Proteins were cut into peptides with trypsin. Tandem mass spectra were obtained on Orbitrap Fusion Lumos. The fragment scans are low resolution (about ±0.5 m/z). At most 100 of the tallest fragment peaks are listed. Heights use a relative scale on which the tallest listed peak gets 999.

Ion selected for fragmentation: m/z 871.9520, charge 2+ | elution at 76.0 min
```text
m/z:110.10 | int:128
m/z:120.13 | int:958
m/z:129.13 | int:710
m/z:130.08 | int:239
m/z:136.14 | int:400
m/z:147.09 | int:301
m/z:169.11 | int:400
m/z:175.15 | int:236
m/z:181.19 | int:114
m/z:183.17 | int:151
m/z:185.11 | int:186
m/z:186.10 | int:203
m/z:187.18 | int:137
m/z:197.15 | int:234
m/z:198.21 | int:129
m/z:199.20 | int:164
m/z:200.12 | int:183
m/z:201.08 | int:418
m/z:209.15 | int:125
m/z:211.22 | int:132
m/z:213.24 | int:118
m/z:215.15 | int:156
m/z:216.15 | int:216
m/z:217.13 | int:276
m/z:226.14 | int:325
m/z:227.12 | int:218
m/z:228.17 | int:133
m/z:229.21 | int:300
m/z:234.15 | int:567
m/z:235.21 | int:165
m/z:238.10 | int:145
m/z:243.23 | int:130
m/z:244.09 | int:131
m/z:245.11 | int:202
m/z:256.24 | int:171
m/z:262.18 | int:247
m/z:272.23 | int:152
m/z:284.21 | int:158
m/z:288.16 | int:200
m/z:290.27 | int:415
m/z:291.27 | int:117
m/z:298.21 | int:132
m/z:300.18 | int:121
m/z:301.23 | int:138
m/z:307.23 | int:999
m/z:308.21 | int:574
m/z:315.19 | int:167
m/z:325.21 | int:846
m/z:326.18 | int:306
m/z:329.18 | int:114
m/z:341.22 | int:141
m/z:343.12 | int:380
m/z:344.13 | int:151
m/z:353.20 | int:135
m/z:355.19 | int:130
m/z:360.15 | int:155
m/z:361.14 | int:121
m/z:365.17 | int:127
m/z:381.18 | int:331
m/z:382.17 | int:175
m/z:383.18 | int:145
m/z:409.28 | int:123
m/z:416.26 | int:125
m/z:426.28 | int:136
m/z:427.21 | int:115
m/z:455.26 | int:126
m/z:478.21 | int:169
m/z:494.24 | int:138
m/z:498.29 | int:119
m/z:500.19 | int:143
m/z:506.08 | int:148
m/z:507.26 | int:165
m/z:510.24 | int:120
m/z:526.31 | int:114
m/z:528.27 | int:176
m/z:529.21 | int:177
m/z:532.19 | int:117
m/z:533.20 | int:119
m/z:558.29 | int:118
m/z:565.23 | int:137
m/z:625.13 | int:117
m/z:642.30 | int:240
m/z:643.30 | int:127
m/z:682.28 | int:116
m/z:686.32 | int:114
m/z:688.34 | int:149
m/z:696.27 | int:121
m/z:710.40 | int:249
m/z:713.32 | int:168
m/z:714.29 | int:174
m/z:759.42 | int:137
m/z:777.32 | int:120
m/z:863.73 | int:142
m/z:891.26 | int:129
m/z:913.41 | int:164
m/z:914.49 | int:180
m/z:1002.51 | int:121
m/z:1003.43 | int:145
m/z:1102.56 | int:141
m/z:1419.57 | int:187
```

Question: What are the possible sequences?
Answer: KPVPMNYSLANFFSK (very high, 99%)

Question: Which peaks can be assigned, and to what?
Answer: immonium F (120.13), y(1)-H2O+ (129.13), immonium Y (136.14), y(1)+ (147.09), b(2)-NH3+ (209.15), y(2)-H2O+ (216.15), y(2)-NH3+ (217.13), b(2)+ (226.14), y(2)+ (234.15), b(3)-H2O+ (307.23), b(3)+ (325.21), y(3)+ (381.18), y(4)-H2O+ (510.24), y(4)+ (528.27), y(5)+ (642.30), y(5)+ M+1 (643.30), y(6)-NH3+ (696.27), y(6)+ (713.32), y(13)++ (759.42), y(8)+ (913.41)

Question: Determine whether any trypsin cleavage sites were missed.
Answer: There are none.

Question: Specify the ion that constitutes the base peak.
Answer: m/z 307.23 is labelled b(3)-H2O+, which refers to the first 3 residues (KPV), charge 1+ after loss of water.